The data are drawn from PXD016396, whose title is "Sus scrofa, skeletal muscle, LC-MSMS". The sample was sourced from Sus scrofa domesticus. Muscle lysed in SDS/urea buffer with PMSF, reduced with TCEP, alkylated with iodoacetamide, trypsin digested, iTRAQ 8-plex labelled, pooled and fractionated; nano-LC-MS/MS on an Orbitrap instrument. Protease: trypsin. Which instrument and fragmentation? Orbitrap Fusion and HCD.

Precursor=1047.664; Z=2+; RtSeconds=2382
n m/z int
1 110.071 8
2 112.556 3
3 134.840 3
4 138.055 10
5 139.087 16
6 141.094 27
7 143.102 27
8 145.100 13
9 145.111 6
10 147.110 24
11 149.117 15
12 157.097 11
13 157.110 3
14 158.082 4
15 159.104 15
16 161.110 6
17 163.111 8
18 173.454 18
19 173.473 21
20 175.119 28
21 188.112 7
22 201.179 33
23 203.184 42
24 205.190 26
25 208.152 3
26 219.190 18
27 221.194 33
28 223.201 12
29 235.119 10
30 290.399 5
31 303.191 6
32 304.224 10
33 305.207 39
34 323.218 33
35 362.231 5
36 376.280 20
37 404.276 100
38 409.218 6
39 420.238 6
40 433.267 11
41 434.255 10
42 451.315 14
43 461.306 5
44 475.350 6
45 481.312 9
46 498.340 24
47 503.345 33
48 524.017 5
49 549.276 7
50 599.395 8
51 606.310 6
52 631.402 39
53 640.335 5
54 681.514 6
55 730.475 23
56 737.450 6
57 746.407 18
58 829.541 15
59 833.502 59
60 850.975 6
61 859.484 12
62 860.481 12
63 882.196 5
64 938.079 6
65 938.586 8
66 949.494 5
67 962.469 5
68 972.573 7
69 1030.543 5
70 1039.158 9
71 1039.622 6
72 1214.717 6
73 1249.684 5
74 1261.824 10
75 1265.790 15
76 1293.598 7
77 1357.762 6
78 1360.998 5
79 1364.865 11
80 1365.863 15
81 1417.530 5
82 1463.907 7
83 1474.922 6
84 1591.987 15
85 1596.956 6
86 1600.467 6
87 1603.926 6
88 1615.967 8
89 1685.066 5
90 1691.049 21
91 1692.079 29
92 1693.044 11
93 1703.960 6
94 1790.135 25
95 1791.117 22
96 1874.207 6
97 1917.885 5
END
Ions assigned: 175.119 [y1 +R] | 498.340 [y4 +PLI] | 599.395 [y5 +T] | 833.502 [y7 +PH] | 1265.790 [y8 +K(itraq8)] | 1364.865 [y9 +V] | 1463.907 [y10 +V] | 1591.987 [y11 +Q] | 1691.049 [y12 +V] | 404.276 [b1 +(itraq8)-V] | 503.345 [b2 +V] | 631.402 [b3 +Q] | 730.475 [b4 +V] | 829.541 [b5 +V] | 1261.824 [b6 +K(itraq8)] | 481.312 [y4-NH3] | 1790.135 [b11-NH3] | 376.280 [a1] | 475.350 [a2] | 1039.158 [precursor-NH3(2+)] | 110.071 [immonium H] | 1365.863 [y9 isotope]
Proposed sequence: (itraq8)-VVQVVK(itraq8)PHTPLIR
Chance of being right: 99%
Mods: an iTRAQ 8-plex tag on the N-terminus and an iTRAQ 8-plex tag on K6; Chemical formula: C83[13C]14H168N26[15N]2O22; Bond coverage: 9 of 12; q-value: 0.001; Measured neutral mass: 2093.313 Da; Residues whose order the peaks leave open: P7-H8, P10-I12